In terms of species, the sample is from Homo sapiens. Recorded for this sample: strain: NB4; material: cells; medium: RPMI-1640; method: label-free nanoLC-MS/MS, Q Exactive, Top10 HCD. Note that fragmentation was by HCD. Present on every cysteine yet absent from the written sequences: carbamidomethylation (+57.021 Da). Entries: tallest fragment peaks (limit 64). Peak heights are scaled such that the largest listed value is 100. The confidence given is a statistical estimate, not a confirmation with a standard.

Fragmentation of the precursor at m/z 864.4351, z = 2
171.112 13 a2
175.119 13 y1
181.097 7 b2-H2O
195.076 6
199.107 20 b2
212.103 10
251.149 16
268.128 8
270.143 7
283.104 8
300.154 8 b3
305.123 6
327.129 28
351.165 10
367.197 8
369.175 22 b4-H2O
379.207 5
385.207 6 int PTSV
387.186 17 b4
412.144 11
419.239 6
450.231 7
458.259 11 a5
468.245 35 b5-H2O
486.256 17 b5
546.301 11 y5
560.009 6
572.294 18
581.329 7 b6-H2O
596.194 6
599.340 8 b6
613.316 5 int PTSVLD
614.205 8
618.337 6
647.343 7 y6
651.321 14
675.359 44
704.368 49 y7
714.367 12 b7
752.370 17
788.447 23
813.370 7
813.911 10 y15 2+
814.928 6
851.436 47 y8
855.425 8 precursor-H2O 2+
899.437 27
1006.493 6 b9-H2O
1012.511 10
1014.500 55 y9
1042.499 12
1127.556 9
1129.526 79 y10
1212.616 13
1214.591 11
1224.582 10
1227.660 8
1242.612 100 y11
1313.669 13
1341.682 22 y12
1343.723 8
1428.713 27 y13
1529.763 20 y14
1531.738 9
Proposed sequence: TPTSVLDYFGTGSVQR (near certain, 99%)
Theoretical neutral mass: 1726.8526 Da | Bonds covered: 12 of 15 | Protein's organism: Homo sapiens | Neutral mass: 1726.856 Da